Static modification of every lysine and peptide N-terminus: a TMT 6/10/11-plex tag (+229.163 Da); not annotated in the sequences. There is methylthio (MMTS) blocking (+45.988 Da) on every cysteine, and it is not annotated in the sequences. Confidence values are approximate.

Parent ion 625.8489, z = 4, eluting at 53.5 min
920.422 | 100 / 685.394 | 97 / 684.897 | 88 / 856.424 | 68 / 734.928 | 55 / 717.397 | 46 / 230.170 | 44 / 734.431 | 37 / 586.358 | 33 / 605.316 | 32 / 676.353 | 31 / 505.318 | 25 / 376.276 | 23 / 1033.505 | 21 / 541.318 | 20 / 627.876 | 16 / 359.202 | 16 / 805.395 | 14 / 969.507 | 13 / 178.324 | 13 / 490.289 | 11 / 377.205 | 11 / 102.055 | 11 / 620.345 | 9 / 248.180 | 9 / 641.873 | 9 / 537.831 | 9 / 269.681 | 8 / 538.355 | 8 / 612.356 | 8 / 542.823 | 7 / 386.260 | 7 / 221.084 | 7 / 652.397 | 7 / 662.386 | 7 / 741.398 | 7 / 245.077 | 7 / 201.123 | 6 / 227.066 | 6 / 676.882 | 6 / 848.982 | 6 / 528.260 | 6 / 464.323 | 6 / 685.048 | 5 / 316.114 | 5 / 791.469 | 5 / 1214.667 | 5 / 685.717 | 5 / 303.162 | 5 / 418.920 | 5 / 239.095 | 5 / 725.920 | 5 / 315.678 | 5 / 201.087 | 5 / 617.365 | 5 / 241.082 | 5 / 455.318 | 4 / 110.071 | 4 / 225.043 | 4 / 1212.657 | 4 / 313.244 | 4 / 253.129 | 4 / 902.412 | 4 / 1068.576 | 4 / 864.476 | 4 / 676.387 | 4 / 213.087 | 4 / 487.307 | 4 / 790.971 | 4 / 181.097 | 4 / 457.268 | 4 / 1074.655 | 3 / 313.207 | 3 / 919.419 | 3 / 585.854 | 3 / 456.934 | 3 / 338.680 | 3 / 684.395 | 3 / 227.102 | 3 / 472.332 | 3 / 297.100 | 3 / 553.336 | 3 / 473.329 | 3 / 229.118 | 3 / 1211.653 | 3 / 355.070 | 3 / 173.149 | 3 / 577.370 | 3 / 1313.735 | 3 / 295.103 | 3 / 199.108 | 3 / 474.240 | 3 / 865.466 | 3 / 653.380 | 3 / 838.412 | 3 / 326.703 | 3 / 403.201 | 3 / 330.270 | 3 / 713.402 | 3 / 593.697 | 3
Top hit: M[Oxidation]LDAEDIVNT[Dehydrated]PKPDEK
Confidence: probable, 90%
Close rivals: none
Monoisotopic mass: 2499.3499 Da | Mass error: +6.6 ppm | Share of listed intensity explained: 80% | Cleavages seen: 15 of 15 | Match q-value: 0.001 | Organism: Mus musculus | Order not fixed by the main ion series: none
Marked peaks: 376.28 y1, 505.32 y2, 620.35 y3, 717.40 y4, 359.20 y4 2+, 1074.66 y5, 537.83 y5 2+, 586.36 y6 2+, 627.88 y7 2+, 418.92 y7 3+, 684.90 y8 2+, 456.93 y8 3+, 734.43 y9 2+, 790.97 y10 2+, 377.21 b1, 490.29 b2, 605.32 b3, 676.35 b4, 805.40 b5, 920.42 b6, 1033.51 b7, 487.31 y2-H2O, 676.39 y8-NH3 2+, 725.92 y9-NH3 2+, 541.32 b3-CH4SO, 612.36 b4-CH4SO, 741.40 b5-CH4SO, 856.42 b6-CH4SO, 902.41 b6-H2O, 969.51 b7-CH4SO, 1068.58 b8-CH4SO, 181.10 T[Dehydrated]P internal, 201.09 AE internal, 201.12 LD-CO internal, 213.09 PD internal, 227.07 ED-H2O internal, 229.12 LD internal, 245.08 ED internal, 316.11 DAE internal, 455.32 PK internal, 538.36 T[Dehydrated]PK internal, 652.40 NT[Dehydrated]PK internal, 102.06 E immonium, 230.17 whole tag, 457.27 y8 3+ iso1, 685.39 y8 2+ iso1, 734.93 y9 2+ iso1, 791.47 y10 2+ iso1

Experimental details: The origin of the sample is Mus musculus. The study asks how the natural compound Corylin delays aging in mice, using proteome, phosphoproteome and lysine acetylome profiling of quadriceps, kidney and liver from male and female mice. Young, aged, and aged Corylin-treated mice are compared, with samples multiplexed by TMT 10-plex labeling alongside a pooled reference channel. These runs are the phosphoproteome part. Enzyme: trypsin. Mass spectrometer used: Orbitrap Fusion Lumos.